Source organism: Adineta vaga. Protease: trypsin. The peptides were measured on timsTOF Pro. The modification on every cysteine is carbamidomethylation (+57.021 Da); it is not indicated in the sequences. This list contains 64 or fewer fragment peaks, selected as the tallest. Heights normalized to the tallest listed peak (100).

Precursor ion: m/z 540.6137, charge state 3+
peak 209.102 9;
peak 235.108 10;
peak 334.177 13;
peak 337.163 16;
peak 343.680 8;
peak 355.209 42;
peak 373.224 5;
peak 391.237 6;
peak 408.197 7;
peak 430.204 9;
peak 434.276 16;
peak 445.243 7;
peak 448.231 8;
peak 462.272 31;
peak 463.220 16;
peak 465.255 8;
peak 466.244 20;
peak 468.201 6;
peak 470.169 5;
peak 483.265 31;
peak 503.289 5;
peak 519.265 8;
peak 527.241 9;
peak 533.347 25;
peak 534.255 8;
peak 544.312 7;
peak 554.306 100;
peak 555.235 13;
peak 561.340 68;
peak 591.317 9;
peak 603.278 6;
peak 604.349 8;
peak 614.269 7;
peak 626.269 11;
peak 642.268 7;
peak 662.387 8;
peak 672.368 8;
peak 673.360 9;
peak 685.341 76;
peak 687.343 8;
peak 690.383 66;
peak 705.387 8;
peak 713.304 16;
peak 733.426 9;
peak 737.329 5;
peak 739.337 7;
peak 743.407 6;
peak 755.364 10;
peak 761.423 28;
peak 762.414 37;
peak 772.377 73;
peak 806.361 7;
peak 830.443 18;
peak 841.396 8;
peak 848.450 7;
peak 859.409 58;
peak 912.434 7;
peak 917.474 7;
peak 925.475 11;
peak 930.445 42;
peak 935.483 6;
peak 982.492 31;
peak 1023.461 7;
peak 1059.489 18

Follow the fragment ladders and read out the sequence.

With m/z 540.6137 and charge 3+, the precursor has a neutral mass of 1618.819 Da.

Starting from water plus a proton (19.018), the y series reads from the C-terminus:
y(n) 355.209: +336.191 = a gap of unknown composition
y(n) 483.265: +128.056 = Q
y(n) 554.306: +71.041 = A
y(n) 685.341: +131.035 = M
y(n) 772.377: +87.036 = S
y(n) 859.409: +87.032 = S
y(n) 930.445: +71.036 = A
y(n) 1059.489: +129.044 = E
Delta mass, final y ion to intact peptide (MH+): 560.34 = a gap of unknown composition

b series | from N-terminus | start H+ (1.007):
b(n) 391.237: +390.230 = a gap of unknown composition
b(n) 462.272: +71.035 = A
b(n) 561.340: +99.068 = V
b(n) 690.383: +129.043 = E
b(n) 761.423: +71.040 = A
b(n) 848.450: +87.027 = S
b(n) 935.483: +87.033 = S

What the steps support is {390.230}AVEASSMAQ{336.191}; they leave the rest open.

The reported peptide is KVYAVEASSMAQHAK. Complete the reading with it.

- KVY: calculated 390.227, observed 390.230
- HAK: calculated 336.191, observed 336.191
Peptide mass: 1618.814 Da (calculated).

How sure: 99%
Annotated peaks: 355.209 [y(3) +HAK]; 483.265 [y(4) +Q]; 554.306 [y(5) +A]; 685.341 [y(6) +M]; 772.377 [y(7) +S]; 859.409 [y(8) +S]; 430.204 [y(8)^2]; 930.445 [y(9) +A]; 1059.489 [y(10) +E]; 391.237 [b(3) +KVY]; 462.272 [b(4) +A]; 561.340 [b(5) +V]; 690.383 [b(6) +E]; 761.423 [b(7) +A]; 848.450 [b(8) +S]; 935.483 [b(9) +S]; 465.255 [y(4)-H2O]; 466.244 [y(4)-NH3]; 841.396 [y(8)-H2O]; 912.434 [y(9)-H2O]; 373.224 [b(3)-H2O]; 445.243 [b(4)-NH3]; 544.312 [b(5)-NH3]; 672.368 [b(6)-H2O]; 673.360 [b(6)-NH3]; 743.407 [b(7)-H2O]; 830.443 [b(8)-H2O]; 917.474 [b(9)-H2O]; 434.276 [a(4)]; 533.347 [a(5)]; 662.387 [a(6)]; 733.426 [a(7)]; 209.102 [int(HA)]; 235.108 [int(YA)]; 334.177 [int(VYA)]; 337.163 [int(AQH)]; 408.197 [int(AQHA)]; 463.220 [int(YAVE)]; 468.201 [int(MAQH)]